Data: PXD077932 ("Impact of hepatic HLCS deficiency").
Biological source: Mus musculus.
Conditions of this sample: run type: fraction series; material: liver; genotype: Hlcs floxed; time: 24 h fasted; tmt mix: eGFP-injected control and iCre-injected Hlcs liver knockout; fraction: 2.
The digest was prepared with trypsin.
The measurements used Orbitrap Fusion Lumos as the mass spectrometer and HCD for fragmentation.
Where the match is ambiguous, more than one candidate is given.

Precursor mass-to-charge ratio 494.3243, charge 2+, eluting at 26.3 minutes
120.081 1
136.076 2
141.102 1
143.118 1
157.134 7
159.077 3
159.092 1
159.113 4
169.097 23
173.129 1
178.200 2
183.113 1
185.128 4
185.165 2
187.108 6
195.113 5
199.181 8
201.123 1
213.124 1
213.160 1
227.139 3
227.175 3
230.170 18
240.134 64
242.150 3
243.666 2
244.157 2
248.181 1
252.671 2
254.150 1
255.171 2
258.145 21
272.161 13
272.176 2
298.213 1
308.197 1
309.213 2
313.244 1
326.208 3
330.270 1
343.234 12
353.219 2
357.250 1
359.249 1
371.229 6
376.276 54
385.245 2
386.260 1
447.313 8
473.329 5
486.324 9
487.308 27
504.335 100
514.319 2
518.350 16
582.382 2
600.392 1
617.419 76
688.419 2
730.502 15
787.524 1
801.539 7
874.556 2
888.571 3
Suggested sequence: VSALIQK(tmt) 0.99
Mods: a TMT 6/10/11-plex tag on K7
Formula: C42[13C]4H83N10[15N]O12
Calculated mass: 986.6327 Da
Precursor mass error: +1.3 ppm
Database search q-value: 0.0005
Observed mass: 986.634 Da
Order taken from the database: none
Matched peaks:
376.276: y1
504.335: y2
617.419: y3
730.502: y4
801.539: y5
888.571: y6
187.108: b2
258.145: b3
371.229: b4
359.249: y1-NH3
486.324: y2-H2O
487.308: y2-NH3
600.392: y3-NH3
169.097: b2-H2O
240.134: b3-H2O
353.219: b4-H2O
159.113: a2
343.234: a4
157.134: AL-CO internal
159.077: SA internal
185.128: AL internal
199.181: LI-CO internal
227.175: LI internal
242.150: IQ internal
254.150: SAL-H2O internal
272.161: SAL internal
298.213: ALI internal
385.245: SALI internal
230.170: tag ion